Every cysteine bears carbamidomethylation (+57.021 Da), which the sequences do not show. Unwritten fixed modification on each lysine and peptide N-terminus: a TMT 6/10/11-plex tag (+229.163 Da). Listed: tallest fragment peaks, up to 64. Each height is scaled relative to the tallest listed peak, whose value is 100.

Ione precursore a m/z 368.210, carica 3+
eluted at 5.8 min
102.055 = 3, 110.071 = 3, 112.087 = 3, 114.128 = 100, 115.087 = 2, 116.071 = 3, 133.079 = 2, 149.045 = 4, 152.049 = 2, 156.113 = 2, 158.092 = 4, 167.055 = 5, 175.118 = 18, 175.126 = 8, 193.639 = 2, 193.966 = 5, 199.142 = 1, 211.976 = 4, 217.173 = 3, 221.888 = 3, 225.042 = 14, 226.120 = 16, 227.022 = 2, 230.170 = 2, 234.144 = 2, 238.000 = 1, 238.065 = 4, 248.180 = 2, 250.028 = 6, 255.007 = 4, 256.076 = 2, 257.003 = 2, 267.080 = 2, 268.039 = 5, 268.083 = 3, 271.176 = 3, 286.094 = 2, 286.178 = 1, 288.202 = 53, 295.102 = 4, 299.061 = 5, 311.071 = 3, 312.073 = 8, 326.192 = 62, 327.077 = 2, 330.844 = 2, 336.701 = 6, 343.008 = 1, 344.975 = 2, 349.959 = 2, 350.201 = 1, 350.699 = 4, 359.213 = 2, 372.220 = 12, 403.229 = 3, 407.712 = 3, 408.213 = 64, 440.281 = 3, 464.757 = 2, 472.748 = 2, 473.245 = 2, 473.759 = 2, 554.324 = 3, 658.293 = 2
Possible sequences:
* RANEDIR: 99%
Modifications: only the fixed ones
Monoisotopic mass: 1101.6094 Da
Bond coverage: 5 of 6
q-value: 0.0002
Source protein: Phage shock protein PspA (pspA, A0ABX6NHK4)
Position in protein: 151-157
Species: Oceanidesulfovibrio marinus
Measured neutral mass: 1101.608 Da
Order taken from the database: A2-N3
Annotation:
- 102.055: E immonium
- 112.087: R-NH3 immonium
- 158.092: y1-NH3
- 175.118: y1
- 193.639: b1++
- 230.170: tag ion
- 271.176: y2-NH3
- 286.178: b3++
- 288.202: y2
- 350.699: b4++
- 403.229: y3
- 408.213: b5++
- 440.281: b2-NH3
- 464.757: b6++
- 554.324: b3-NH3

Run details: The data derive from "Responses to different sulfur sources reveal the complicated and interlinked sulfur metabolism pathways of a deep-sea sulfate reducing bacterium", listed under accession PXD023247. Derived from Oceanidesulfovibrio marinus. Experimental condition: run type: fraction series; strain: CS1; material: cells. Peptides were generated by digestion with trypsin. Fragment spectra were generated by HCD and measured on Q Exactive Plus.